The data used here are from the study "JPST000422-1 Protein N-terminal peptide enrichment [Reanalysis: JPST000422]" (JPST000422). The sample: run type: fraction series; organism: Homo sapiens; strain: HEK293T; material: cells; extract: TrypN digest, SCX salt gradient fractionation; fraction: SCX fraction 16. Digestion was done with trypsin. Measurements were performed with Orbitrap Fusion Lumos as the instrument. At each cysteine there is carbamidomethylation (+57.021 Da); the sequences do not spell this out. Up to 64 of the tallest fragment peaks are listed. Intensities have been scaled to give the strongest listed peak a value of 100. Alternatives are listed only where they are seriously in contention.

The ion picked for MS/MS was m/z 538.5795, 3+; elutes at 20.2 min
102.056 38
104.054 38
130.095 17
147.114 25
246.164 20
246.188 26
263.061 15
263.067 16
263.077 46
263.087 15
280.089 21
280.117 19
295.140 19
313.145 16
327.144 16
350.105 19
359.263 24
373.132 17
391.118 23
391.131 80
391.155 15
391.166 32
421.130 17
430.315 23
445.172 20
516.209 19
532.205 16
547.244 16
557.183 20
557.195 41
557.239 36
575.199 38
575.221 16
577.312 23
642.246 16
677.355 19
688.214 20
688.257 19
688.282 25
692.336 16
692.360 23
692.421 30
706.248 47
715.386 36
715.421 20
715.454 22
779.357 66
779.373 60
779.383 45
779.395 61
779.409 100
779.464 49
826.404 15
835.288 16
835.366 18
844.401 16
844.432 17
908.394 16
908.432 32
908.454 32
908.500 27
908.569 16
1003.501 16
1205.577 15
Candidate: DM[+15.9949]QPSMESDM[+15.9949]ALVK
Probability correct: 99%
Mods: oxidation on M2 and oxidation on M10
Formula: C64H108N16O26S3
Theoretical neutral mass: 1612.6783 Da
Precursor mass error: +23.8 ppm
Intensity explained: 41%
Cleavages seen: 10 of 13
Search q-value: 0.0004
Measured neutral mass: 1612.717 Da
Order not fixed by the main ion series: D1-M2, P4-S5, D9-M10
Peak assignments:
- 391.13: b3
- 779.40: y7
- 706.25: b6
- 557.20: b5-H2O
- 104.05: imm(M)
- 102.06: imm(E)
- 715.39: y7-CH4SO
- 908.43: y8
- 246.19: y2
- 147.11: y1
- 359.26: y3
- 692.36: y6
- 430.32: y4
- 445.17: PSME internal
- 688.26: b6-H2O
- 350.11: SDM[+15.9949] internal
- 295.14: QPS-H2O internal
- 844.43: y8-CH4SO
- 373.13: b3-H2O
- 313.15: QPS internal
- 263.07: b2
- 575.22: b5
- 835.29: b7
- 532.21: PSMES internal
- 642.25: b6-CH4SO
- 1205.58: y11-H2O